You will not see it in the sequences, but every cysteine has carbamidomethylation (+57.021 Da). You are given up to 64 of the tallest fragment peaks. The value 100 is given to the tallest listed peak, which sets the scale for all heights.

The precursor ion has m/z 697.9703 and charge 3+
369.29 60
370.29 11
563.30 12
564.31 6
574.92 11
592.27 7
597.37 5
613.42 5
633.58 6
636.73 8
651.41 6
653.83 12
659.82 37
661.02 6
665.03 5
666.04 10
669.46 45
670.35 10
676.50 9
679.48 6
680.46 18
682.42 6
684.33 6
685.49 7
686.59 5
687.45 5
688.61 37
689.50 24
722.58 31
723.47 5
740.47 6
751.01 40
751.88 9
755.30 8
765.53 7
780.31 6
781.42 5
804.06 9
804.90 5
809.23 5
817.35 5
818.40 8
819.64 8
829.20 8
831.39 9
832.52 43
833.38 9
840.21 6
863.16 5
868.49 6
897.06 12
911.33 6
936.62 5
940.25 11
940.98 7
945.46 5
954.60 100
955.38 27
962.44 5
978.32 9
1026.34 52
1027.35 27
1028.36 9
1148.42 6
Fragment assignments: {"y4": 613.42, "y6": 829.20, "y9++": 563.30, "y11++": 669.46, "y12++": 751.01, "y13++": 832.52, "y14++": 897.06, "y15++": 954.60, "y15+++": 636.73, "b5": 592.27, "b6": 755.30, "b13++": 740.47}
Best match: AIDEYYPDPAKSEDYCR
Reliability: confident
Lower-ranked matches: n/a
Elemental formula: C91H130N22O33S
Calculated mass: 2090.8891 Da
Precursor mass error: -0.0 ppm
Intensity explained: 33%
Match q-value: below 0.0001
Neutral mass: 2090.889 Da

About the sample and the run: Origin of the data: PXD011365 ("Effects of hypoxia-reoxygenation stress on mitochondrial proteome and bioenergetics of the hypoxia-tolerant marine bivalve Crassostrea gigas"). The sample was obtained from Magallana gigas. Sample conditions: material: gill mitochondria; extract: phosphoprotein-enriched mitochondrial proteins. Cleavage enzyme: trypsin. Expect fragment mass errors of up to 0.5 m/z.